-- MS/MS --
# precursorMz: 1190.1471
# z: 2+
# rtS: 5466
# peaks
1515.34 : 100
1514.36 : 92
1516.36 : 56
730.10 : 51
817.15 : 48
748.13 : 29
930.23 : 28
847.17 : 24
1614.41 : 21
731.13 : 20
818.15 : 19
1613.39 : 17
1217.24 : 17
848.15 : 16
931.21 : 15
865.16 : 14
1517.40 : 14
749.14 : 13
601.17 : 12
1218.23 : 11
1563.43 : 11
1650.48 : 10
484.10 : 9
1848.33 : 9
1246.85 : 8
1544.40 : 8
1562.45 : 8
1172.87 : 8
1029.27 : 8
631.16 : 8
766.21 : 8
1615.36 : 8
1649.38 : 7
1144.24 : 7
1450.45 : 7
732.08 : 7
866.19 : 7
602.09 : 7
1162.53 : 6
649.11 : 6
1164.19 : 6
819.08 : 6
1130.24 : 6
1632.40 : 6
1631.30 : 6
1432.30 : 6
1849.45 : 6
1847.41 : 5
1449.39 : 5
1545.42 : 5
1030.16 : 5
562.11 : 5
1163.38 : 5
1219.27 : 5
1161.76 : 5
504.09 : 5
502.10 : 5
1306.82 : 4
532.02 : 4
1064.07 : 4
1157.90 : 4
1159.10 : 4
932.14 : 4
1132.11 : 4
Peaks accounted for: 1514.36 is y14, 730.10 is y6, 817.15 is y7, 748.13 is b7-H2O, 930.23 is y8, 847.17 is b8-H2O, 1614.41 is y15 13C, 731.13 is y6 13C, 818.15 is y7 13C, 1613.39 is y15, 1217.24 is y11, 848.15 is b8-H2O 13C, 931.21 is y8 13C, 865.16 is b8, 749.14 is b7-H2O 13C, 601.17 is b6-H2O, 1218.23 is y11 13C, 1562.45 is b15, 1029.27 is y9, 766.21 is b7, 1144.24 is b11-H2O, 866.19 is b8 13C, 1162.53 is b11, 1130.24 is y10, 1449.39 is b14, 1030.16 is y9 13C, 1163.38 is b11 13C, 532.02 is b5
Matches:
1) FVSVVSFVPSLSTVLSPETVER - 0.90
Monoisotopic mass: 2378.2733 Da
Precursor error: +2.7 ppm
Cleavages seen: 9 of 21
Neutral mass: 2378.280 Da
Stretches of unproven order: F1-V5, S6-F7, P9-L11, P17-R22

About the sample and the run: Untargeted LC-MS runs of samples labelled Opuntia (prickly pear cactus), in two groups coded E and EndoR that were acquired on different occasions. Proteins were proteolysed with trypsin. Precursor fragmentation: CID. Low-resolution MS/MS; allow 0.5 m/z on fragment masses.